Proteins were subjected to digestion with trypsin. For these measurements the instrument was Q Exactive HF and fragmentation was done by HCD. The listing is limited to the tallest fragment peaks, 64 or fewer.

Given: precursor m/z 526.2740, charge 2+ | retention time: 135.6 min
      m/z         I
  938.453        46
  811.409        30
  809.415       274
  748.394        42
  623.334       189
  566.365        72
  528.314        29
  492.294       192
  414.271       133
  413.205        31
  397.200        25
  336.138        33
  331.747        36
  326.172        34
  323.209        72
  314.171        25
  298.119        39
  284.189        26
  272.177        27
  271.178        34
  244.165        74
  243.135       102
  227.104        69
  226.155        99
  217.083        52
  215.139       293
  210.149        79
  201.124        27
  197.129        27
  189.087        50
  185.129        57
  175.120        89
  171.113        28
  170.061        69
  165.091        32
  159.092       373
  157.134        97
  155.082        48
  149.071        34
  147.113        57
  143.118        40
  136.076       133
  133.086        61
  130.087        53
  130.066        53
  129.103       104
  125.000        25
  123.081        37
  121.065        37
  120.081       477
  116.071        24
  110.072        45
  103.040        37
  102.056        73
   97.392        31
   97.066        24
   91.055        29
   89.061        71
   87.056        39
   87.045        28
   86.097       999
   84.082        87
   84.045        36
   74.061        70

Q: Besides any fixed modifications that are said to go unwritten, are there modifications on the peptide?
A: Modifications to report: none.

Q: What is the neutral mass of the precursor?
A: Evaluating 2 × (m/z − 1.00728) gives 1050.533 Da.

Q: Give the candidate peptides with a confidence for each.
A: {"LEWMGFIR": "99%"}

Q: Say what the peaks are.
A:
m/z 84.045: immonium E-H2O
m/z 86.097: immonium L/I
m/z 102.056: immonium E
m/z 120.081: immonium F
m/z 159.092: immonium W
m/z 175.120: y1
m/z 215.139: a2
m/z 243.135: b2
m/z 271.178: y2-NH3
m/z 336.138: internal MGF
m/z 492.294: y4
m/z 623.334: y5
m/z 809.415: y6
m/z 938.453: y7

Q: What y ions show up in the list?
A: y1, y4, y5, y6 and y7.

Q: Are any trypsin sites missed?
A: Zero missed sites.

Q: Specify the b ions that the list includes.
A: b2.